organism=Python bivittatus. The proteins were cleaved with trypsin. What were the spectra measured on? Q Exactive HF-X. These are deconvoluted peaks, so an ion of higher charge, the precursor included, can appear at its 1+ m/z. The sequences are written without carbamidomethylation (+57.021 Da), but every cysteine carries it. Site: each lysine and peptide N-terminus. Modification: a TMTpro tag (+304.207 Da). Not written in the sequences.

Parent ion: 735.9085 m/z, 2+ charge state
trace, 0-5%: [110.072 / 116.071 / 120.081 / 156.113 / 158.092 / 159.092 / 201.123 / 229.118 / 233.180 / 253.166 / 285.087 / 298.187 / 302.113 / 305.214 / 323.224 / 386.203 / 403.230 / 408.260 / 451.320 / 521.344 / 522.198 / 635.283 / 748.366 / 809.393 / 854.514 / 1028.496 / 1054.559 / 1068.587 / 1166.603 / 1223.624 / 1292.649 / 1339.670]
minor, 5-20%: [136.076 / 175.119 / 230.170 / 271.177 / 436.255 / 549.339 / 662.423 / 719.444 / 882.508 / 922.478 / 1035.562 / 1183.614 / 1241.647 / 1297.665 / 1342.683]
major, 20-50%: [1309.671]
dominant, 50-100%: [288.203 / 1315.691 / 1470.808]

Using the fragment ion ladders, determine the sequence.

Precursor at m/z 735.9085 and 2+, hence neutral mass 1469.802 Da.

y ladder as read from the C-terminus, with water plus a proton (19.018) as the base:
y1 175.119: +156.101 = R
y2 288.203: +113.084 = L/I
y3 403.230: +115.027 = D
y 809.393: +406.163 = an open gap
y 922.478: +113.085 = L/I
y 1035.562: +113.084 = L/I
Going from the last y ion to the whole peptide (MH+): 435.25 = M with the terminal +304.21

b ladder, starting at 1.007 for a proton, read from the N-terminus:
b1 436.255: +435.248 = M with the terminal +304.21
b2 549.339: +113.084 = L/I
b3 662.423: +113.084 = L/I
b4 719.444: +57.021 = G
b5 882.508: +163.064 = Y
b6 1068.587: +186.079 = W
b7 1183.614: +115.027 = D
From the final b ion to the full peptide (MH+, water subtracted): 269.19 = a mass that would fit L/I + R

Match = MILGYWDIR, mass (calc.) = 1469.803 Da. Caveat: nothing in these steps tells L from I.

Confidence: 0.99
Peak assignments:
136.08	immonium Y
158.09	y1-NH3
159.09	immonium W
175.12	y1
201.12	DI-CO internal
229.12	DI internal
271.18	y2-NH3
288.20	y2
302.11	WD internal
305.21	whole tag
386.20	y3-NH3
403.23	y3
408.26	a1
436.26	b1
521.34	a2
522.20	GYWD internal
549.34	b2
662.42	b3
719.44	b4
809.39	y6
854.51	a5
882.51	b5
922.48	y7
1035.56	y8
1068.59	b6
1183.61	b7
1470.81	prec